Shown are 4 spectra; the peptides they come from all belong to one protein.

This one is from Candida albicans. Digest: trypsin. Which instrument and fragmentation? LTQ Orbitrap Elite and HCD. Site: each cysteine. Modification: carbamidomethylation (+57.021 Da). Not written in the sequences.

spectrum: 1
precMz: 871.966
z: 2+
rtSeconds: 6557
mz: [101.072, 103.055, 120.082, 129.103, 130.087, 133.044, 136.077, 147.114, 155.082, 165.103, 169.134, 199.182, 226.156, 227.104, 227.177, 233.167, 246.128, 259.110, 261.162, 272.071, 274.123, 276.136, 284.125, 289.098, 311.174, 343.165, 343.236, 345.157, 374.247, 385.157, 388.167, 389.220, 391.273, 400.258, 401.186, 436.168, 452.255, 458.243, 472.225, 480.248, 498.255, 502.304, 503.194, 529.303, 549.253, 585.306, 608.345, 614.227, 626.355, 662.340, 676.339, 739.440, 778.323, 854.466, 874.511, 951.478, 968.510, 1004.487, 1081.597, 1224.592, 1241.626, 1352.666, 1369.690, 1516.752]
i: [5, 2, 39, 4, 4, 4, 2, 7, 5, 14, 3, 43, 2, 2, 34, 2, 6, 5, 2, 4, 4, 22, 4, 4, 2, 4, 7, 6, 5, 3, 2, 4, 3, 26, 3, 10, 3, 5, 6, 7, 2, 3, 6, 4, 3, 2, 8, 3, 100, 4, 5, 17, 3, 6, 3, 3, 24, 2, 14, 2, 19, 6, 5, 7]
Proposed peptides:
- IIFQCINDIPEGPVK, near certain
Fragment annotation: 101.072 (Q immonium); 120.082 (F immonium); 129.103 (y1-H2O+); 130.087 (y1-NH3+); 133.044 (C(cam) immonium); 147.114 (y1+); 155.082 (internal GP); 199.182 (a2+); 227.104 (internal PE); 227.177 (b2+); 233.167 (internal IF-CO); 246.128 (internal CI-CO); 261.162 (internal IF); 274.123 (internal CI); 276.136 (internal FQ); 284.125 (internal PEG); 289.098 (internal QC); 343.165 (internal IND); 343.236 (y3+); 374.247 (b3+); 388.167 (internal CIN); 389.220 (internal IFQ); 400.258 (y4+); 436.168 (internal FQC); 480.248 (internal PEGPV); 502.304 (b4+); 503.194 (internal CIND); 529.303 (y5+); 549.253 (internal IFQC); 608.345 (y6-H2O+); 626.355 (y6+); 662.340 (b5+); 676.339 (y12-H2O++); 739.440 (y7+); 854.466 (y8+); 951.478 (y9-NH3+); 968.510 (y9+); 1004.487 (b8+); 1081.597 (y10+); 1224.592 (y11-NH3+); 1241.626 (y11+); 1352.666 (y12-NH3+); 1369.690 (y12+); 1516.752 (y13+)

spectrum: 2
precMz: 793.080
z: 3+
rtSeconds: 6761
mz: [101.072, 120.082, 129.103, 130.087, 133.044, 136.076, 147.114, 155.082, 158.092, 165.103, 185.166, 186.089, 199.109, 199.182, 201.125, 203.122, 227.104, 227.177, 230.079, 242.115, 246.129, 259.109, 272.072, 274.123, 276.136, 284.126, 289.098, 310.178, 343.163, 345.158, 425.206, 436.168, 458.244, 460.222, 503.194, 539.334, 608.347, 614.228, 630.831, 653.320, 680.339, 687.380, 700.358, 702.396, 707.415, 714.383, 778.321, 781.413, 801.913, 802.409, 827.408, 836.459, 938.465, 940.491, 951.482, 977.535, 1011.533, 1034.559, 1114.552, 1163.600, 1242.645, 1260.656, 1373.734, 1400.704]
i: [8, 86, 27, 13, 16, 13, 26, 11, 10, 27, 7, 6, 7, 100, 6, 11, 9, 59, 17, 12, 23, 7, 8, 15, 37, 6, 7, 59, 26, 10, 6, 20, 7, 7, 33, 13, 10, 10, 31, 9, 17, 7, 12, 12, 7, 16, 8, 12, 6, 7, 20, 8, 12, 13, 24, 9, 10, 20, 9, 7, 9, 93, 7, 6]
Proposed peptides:
- IIFQCINDIPEGPVKVEDYK, near certain
Fragment annotation: 101.072 (Q immonium); 120.082 (F immonium); 129.103 (y1-H2O+); 130.087 (y1-NH3+); 133.044 (C(cam) immonium); 136.076 (Y immonium); 147.114 (y1+); 155.082 (internal GP); 199.109 (internal PE-CO); 199.182 (a2+); 227.104 (internal PE); 227.177 (b2+); 230.079 (internal ND); 246.129 (internal CI-CO); 274.123 (internal CI); 276.136 (internal FQ); 284.126 (internal PEG); 289.098 (internal QC); 310.178 (y2+); 343.163 (internal IND); 425.206 (y3+); 436.168 (internal FQC); 503.194 (internal CIND); 608.347 (internal PEGPVK); 630.831 (y11++); 653.320 (y5+); 687.380 (y12++); 781.413 (y6+); 801.913 (y14++); 802.409 (y14++ M+1); 938.465 (y16++); 977.535 (y8+); 1034.559 (y9+); 1163.600 (y10+); 1242.645 (y11-H2O+); 1260.656 (y11+); 1373.734 (y12+); 1400.704 (b12+)
Probable co-eluting peptide: NAPGSFALFGGNSFAK/2 at m/z 792.90, with 186.089 (b2+); 680.339 (y7+); 827.408 (y8+); 940.491 (y9+); 1011.533 (y10+)

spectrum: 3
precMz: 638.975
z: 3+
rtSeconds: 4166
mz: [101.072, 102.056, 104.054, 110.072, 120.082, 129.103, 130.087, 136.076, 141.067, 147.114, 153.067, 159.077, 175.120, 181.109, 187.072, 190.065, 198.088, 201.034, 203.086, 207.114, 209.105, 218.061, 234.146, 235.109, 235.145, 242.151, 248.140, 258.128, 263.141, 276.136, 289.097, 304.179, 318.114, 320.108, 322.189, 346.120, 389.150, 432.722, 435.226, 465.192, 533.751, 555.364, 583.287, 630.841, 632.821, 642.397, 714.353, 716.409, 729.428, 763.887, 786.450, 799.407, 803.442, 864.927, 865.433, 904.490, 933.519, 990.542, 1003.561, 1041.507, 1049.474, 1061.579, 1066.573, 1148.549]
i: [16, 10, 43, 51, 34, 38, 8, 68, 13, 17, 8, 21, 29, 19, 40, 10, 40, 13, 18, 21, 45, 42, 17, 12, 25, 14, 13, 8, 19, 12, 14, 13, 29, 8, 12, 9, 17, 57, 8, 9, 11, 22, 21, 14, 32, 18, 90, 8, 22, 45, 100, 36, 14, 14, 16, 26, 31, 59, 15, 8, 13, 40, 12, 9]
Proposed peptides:
- GEMAVYVVSDGSERPYR, near certain
Fragment annotation: 102.056 (E immonium); 104.054 (M immonium); 136.076 (Y immonium); 159.077 (a2+); 175.120 (y1+); 187.072 (b2+); 318.114 (b3+); 389.150 (b4+); 432.722 (y7++); 533.751 (y9++); 583.287 (y10++); 632.821 (y11++); 714.353 (y12++); 763.887 (y13++); 799.407 (y14++); 864.927 (y15++); 865.433 (y15++ M+1); 1049.474 (y9-NH3+); 1148.549 (y10-NH3+)
Probable co-eluting peptide: GCAGFGSSPLAVR/2 at m/z 639.82, with 218.061 (b2+); 289.097 (b3+); 346.120 (b4+); 555.364 (y5+); 642.397 (y6+); 729.428 (y7+); 786.450 (y8+); 933.519 (y9+); 990.542 (y10+); 1061.579 (y11+)

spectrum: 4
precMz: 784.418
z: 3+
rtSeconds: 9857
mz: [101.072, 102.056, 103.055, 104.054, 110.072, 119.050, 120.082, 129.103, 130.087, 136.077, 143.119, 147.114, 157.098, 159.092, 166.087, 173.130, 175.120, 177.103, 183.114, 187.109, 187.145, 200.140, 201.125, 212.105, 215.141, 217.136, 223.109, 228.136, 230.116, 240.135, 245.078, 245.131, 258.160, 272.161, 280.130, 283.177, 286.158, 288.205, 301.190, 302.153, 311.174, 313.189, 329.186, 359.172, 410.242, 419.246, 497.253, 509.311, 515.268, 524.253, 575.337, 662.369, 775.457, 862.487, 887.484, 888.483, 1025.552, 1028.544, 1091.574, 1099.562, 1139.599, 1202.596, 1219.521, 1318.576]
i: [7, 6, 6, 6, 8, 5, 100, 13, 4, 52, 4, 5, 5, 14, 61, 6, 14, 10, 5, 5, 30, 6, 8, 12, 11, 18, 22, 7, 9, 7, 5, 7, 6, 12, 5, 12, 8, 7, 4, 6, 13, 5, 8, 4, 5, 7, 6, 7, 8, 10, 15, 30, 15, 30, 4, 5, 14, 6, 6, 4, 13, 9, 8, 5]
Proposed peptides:
- TIGVGVVSAEDALNYSLSGVMLR, near certain
Fragment annotation: 102.056 (E immonium); 104.054 (M immonium); 136.077 (Y immonium); 175.120 (y1+); 187.145 (a2+); 215.141 (b2+); 272.161 (b3+); 288.205 (y2+); 313.189 (internal GVGV); 410.242 (b5-H2O+); 419.246 (y3+); 509.311 (b6-H2O+); 575.337 (y5+); 662.369 (y6+); 775.457 (y7+); 862.487 (y8+); 1025.552 (y9+); 1099.562 (b12+); 1139.599 (y10+)

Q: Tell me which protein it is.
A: Nuc2p (NUC2, Q5AH07).

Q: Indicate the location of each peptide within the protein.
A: TIGVGVVSAEDALNYSLSGVMLR (287-309), IIFQCINDIPEGPVK (358-372), IIFQCINDIPEGPVKVEDYK (358-377), GEMAVYVVSDGSERPYR (420-436).

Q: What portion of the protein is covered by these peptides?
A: In residues: 60 of 478, or 13%.